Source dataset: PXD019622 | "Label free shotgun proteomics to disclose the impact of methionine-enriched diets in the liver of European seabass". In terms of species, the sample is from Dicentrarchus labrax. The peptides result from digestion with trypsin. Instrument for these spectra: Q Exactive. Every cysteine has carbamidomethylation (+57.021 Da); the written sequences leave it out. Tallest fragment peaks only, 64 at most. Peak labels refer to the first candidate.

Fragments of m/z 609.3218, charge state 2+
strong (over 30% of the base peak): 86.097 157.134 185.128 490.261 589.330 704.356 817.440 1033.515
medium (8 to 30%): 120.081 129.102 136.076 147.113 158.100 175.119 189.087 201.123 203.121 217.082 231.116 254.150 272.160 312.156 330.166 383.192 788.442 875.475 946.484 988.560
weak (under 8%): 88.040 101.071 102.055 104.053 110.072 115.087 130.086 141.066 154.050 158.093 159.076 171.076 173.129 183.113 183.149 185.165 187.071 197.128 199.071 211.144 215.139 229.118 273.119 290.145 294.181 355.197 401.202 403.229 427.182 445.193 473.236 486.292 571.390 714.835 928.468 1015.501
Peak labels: 86.097: Imm-L/I | 88.040: Imm-D | 102.055: Imm-E | 157.134: a2 | 158.093: y1-NH3 | 173.129: int(LS-CO) | 175.119: y1 | 183.113: int(LS-H2O) | 185.128: b2 | 189.087: int(SE-CO) | 199.071: int(SE-H2O) | 201.123: int(LS) | 217.082: int(SE) | 229.118: int(LD) | 254.150: b3-H2O | 272.160: b3 | 273.119: y2-NH3 | 290.145: y2 | 312.156: int(LSE-H2O) | 330.166: int(LSE) | 383.192: b4-H2O | 401.202: b4 | 403.229: y3 | 445.193: int(SELD) | 473.236: y4-NH3 | 490.261: y4 | 589.330: y5 | 704.356: y6 | 817.440: y7 | 928.468: y8-H2O | 946.484: y8 | 1015.501: y9-H2O | 1033.515: y9
Interpretation: ALSELDVSLDR
Probability correct: 99%
Runners-up: none
Molecular formula: C51H88N14O20 | Calculated mass: 1216.6299 Da | Precursor mass error: -0.7 ppm | Order not fixed by the main ion series: A1-L2